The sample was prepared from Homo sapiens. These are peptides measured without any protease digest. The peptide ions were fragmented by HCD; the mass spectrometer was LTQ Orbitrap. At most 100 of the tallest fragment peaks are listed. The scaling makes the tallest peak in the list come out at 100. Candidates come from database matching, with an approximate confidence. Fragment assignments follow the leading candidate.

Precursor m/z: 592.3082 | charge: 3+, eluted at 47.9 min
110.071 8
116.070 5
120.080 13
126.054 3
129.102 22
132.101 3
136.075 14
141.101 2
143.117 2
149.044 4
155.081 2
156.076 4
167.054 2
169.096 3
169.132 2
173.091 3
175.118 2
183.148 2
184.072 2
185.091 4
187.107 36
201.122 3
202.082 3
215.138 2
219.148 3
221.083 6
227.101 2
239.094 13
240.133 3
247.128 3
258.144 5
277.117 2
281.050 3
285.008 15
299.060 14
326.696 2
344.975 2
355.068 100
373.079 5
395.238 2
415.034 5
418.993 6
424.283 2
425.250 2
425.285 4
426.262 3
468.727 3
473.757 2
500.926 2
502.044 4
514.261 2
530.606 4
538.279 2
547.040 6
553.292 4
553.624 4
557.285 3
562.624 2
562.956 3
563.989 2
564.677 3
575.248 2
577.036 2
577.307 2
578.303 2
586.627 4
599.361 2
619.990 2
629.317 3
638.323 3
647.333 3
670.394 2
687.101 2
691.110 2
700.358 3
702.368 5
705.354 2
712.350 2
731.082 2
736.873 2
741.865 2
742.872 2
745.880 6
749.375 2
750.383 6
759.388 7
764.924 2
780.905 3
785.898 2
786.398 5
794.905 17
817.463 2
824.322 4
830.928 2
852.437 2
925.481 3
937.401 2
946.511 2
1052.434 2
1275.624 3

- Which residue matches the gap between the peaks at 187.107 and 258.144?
  The residue mass of alanine (A) is 71.037, which matches the gap of 71.037.

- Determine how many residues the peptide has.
  The peptide has 16 residues.

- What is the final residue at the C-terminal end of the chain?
  The residue is alanine (A).

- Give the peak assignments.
  y(2) +PA 187.107, y(3) +A 258.144, y(6) +EKN 629.317, y(7) +A 700.358, b(2) +SN 202.082, b(5) +LRK 599.361, b(6) +A 670.394, b(7) +F 817.463, b(8) +E 946.511, b(8) 2+ 473.757, b(9) 2+ +E 538.279, b(11) +AE 1275.624, b(11) 2+ 638.323, b(12) 2+ +K 702.368, b(13) 2+ +N 759.388, b(14) 2+ +A 794.905, y(2)-H2O 169.096, y(3)-H2O 240.133, b(2)-H2O 184.072, b(6)-H2O 2+ 326.696, b(13)-H2O 2+ 750.383, b(14)-H2O 2+ 785.898, b(14)-NH3 2+ 786.398, parent-NH3 3+ 586.627, imm. F 120.080

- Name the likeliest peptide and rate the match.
  SNLRKAFEEAEKNAPA
ID confidence: confident

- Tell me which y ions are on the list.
  y2, y3, y6 and y7.

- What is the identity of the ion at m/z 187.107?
  The annotation at m/z 187.107 is y(2), which stands for the last 2 residues (PA), charge 1+.